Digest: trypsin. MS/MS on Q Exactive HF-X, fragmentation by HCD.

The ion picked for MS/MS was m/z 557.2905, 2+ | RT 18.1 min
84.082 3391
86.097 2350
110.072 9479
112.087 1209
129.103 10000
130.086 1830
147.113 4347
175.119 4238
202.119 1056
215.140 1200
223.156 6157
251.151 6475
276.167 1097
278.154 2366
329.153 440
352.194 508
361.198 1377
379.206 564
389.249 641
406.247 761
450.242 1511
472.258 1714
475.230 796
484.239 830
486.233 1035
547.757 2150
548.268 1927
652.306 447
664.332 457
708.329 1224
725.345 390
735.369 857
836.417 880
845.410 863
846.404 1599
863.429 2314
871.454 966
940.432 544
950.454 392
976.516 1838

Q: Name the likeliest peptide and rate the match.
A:
* HLQAEEKMK (prob. 99%)

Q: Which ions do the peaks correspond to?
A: imm. K-NH3 (84.082) | imm. L/I (86.097) | imm. H (110.072) | y1-H2O (129.103) | y1-NH3 (130.086) | y1 (147.113) | a2 (223.156) | b2 (251.151) | y2 (278.154) | b3-H2O (361.198) | b3 (379.206) | y3 (406.247) | b4 (450.242) | b8-H2O++ (475.230) | b8++ (484.239) | y5 (664.332) | b6 (708.329) | y6 (735.369) | b7 (836.417) | y7-H2O (845.410) | y7-NH3 (846.404) | y7 (863.429) | b8-NH3 (950.454) | y8 (976.516)

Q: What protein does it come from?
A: E3 ubiquitin-protein ligase TRIM35 (Trim35, Q8C006), residues 217 to 225.

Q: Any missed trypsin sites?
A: 1 found, after K7.

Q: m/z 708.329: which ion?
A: m/z 708.329 corresponds to b6, i.e. the first 6 residues (HLQAEE), charge 1+.